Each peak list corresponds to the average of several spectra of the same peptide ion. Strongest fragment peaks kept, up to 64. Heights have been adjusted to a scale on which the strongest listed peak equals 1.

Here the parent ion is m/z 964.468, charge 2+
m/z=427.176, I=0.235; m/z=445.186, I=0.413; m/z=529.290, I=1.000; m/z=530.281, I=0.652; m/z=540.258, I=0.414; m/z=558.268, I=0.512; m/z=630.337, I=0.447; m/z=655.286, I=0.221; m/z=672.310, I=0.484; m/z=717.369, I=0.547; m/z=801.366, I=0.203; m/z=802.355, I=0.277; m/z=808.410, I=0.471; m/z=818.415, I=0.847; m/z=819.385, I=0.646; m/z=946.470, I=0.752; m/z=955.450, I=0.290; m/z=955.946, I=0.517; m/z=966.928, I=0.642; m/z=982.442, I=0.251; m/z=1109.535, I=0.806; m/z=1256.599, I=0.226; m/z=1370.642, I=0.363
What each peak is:
y5 529.290
y6 +T 630.337
y7 +S 717.369
y8 +T 818.415
y9 +Q 946.470
y10 +Y 1109.535
y11 +F 1256.599
y12 +N 1370.642
b4 445.186
b5 +I 558.268
b6 +N 672.310
b7 +F 819.385
b8 +Y 982.442
b4-H2O 427.176
b5-H2O 540.258
b6-NH3 655.286
b7-H2O 801.366
b7-NH3 802.355
a5 530.281
parent-H2O^2 955.450
parent-NH3^2 955.946
First choice: LEDSINFYQTSTPDVAK
Confidence in the match: secure, 99%
Theoretical neutral mass: 1926.9211 Da; Cleavages seen: 9 of 16

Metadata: The specimen is from Zea mays. The fragmentation method was CID.